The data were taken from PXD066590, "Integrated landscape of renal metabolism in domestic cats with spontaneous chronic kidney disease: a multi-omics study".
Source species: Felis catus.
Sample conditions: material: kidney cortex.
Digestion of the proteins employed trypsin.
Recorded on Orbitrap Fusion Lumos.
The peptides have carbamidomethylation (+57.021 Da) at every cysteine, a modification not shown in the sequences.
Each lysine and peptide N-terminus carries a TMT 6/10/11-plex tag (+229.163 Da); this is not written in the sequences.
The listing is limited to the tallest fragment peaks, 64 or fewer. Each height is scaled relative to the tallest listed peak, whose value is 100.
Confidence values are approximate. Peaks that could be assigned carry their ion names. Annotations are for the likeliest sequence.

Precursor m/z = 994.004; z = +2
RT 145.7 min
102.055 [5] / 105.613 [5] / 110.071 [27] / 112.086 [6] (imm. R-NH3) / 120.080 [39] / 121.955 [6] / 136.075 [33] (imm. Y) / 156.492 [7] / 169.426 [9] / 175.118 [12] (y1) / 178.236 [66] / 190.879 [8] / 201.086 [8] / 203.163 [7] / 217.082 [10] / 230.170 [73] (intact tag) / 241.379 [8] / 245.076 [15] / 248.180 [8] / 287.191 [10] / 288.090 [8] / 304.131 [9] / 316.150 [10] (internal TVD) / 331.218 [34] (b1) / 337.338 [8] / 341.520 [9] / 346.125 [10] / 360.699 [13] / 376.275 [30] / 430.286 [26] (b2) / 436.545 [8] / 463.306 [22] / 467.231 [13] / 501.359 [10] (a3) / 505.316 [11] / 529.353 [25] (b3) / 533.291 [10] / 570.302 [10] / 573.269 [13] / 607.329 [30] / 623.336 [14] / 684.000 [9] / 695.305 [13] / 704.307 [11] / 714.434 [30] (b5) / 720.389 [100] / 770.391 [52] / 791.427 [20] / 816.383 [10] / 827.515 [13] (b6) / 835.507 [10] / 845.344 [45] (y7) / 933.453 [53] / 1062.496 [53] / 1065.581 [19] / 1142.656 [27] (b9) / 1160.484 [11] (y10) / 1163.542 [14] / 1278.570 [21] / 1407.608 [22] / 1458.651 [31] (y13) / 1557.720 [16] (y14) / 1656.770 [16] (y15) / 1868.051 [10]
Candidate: TVVGQITVDMMYGGMR
Probability correct: 90%
Molecular formula: C82[13C]4H144N21[15N]O25S3 | Theoretical neutral mass: 1985.9940 Da | Explained intensity: 32% | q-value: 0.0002 | Protein: Citrate synthase (CS, A0ABI7ZYG6) | Protein positions: 72-87 | Species: Felis catus | Order not shown by the fragments: G4-Q5, T7-D9, M10-M15
Likely also present: VYDYYETDEFAIAEYSAPCSK/3 at m/z 993.81, with y1 376.28, y2 463.31, b3 607.33, y3 623.34, y4 720.39, b4 770.39, y5 791.43, b5 933.45, b6 1062.50, b7 1163.54, b8 1278.57, b9 1407.61